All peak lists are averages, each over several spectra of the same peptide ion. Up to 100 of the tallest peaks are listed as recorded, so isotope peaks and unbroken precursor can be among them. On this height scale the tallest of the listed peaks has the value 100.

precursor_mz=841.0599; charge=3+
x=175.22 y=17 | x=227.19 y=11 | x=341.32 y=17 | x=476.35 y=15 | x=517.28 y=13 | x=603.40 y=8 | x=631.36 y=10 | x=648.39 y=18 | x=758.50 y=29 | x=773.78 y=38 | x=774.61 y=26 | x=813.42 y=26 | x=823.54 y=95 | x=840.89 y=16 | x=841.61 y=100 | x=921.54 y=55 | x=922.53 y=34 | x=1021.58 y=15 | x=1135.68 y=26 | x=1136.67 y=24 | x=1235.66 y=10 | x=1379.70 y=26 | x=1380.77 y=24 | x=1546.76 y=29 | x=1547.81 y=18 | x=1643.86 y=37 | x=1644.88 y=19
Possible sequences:
* NEYQIVMPPITEDEKEEAEEK 90%
Calculated monoisotopic mass: 2520.1578 Da; Share of listed intensity explained: 32%; Stretches of unproven order: N1-I5, V6-M7, P9-T11, E12-E17, A18-K21
Explained peaks: y4 at 476.35; y10 at 1235.66; y13 at 1546.76; y13^2 at 773.78; y14 at 1643.86; b5 at 648.39; y14-18^2 at 813.42; b2-17 at 227.19; b4-18 at 517.28; b5-17 at 631.36; y13 isotope at 1547.81; y14 isotope at 1644.88

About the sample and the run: The origin of the sample is Zea mays. The fragmentation method was HCD. Expect fragment mass errors of up to 0.5 m/z.